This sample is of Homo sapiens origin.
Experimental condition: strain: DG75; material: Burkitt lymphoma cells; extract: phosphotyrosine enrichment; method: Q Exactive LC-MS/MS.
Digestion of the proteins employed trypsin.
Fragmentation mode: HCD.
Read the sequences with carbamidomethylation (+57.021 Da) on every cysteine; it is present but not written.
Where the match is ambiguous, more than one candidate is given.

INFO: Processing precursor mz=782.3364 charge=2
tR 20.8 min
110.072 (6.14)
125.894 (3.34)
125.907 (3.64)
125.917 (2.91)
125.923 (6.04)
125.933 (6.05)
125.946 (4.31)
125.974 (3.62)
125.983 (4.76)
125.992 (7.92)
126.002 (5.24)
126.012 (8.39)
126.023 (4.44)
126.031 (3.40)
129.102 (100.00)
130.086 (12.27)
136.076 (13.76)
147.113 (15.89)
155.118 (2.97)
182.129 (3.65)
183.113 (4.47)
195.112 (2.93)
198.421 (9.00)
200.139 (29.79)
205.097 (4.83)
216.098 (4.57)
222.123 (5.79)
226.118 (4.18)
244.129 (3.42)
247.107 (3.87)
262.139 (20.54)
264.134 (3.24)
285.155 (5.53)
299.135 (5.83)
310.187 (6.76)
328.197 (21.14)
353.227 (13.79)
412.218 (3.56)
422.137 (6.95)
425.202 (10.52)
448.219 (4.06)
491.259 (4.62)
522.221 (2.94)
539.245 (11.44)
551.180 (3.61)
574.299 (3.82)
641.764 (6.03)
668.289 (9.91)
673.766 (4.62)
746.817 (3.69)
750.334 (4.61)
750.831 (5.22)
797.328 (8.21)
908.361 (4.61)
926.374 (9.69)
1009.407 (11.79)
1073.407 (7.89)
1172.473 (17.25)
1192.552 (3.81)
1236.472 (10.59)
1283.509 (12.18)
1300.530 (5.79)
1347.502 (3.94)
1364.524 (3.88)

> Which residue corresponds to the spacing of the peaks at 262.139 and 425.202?
Delta = 163.063; match: tyrosine (Y) (residue mass 163.063).

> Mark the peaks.
129.102 -> y1-H2O, 200.139 -> b2, 328.197 -> b3, 262.139 -> y2, 1172.473 -> y9-CH4SO, 147.113 -> y1, 136.076 -> imm(Y), 130.086 -> y1-NH3, 1009.407 -> y8-CH4SO, 539.245 -> y4, 1236.472 -> y9, 425.202 -> y3, 668.289 -> y5, 926.374 -> y7, 797.328 -> y6, 1073.407 -> y8, 310.187 -> b3-H2O, 1300.530 -> y10-CH4SO, 750.831 -> p-CH4SO^2 isotope, 491.259 -> b4, 673.766 -> y10-H2O^2, 750.334 -> p-CH4SO^2, 908.361 -> y7-H2O, 183.113 -> b2-NH3, 1347.502 -> y10-NH3, 1364.524 -> y10, 574.299 -> b5-CH4SO, 746.817 -> y11^2, 182.129 -> b2-H2O, 244.129 -> y2-H2O, 522.221 -> y4-NH3

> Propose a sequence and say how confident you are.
{"AKQYM[+15.9949]EEENYDK": "99%"}

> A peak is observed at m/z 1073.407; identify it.
m/z 1073.407 corresponds to y8, i.e. the last 8 residues (MEEENYDK), charge 1+.